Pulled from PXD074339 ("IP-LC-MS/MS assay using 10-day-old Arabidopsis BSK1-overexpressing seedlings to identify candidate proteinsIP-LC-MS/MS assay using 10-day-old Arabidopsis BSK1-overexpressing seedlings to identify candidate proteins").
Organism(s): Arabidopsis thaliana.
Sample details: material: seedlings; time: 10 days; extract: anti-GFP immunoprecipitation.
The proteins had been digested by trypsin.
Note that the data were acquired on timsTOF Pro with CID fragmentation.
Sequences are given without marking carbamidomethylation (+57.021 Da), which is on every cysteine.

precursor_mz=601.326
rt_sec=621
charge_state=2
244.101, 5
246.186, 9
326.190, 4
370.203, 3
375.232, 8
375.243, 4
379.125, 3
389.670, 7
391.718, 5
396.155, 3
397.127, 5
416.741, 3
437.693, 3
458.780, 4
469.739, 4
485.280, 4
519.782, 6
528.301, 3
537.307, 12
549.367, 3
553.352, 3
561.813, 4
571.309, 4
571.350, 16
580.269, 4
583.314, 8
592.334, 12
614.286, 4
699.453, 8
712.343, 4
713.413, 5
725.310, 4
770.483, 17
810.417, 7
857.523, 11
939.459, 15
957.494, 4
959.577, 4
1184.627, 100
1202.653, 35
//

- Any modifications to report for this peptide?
  Negative.

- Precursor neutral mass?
  Neutral mass = 2 × (m/z − 1.00728) = 1200.637 Da.

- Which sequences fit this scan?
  {"QDTSAKPVEVK": "99%"}

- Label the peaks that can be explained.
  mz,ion
244.101,b2
246.186,y2
375.232,y3
469.739,b9-H2O 2+
528.301,y10-H2O 2+
537.307,y10 2+
553.352,y5-H2O
571.350,y5
592.334,p-H2O 2+
614.286,b6-NH3
699.453,y6
770.483,y7
810.417,b8-NH3
857.523,y8
939.459,b9-NH3

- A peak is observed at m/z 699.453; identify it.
  The m/z 699.453 peak is y6, meaning the last 6 residues (KPVEVK), charge 1+.

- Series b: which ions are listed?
  b2.

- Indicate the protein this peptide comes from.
  Cytochrome c oxidase subunit 6b-1 (COX6B-1, Q9S7L9), residues 24 to 34 (not unique: other genes encoding it, 1).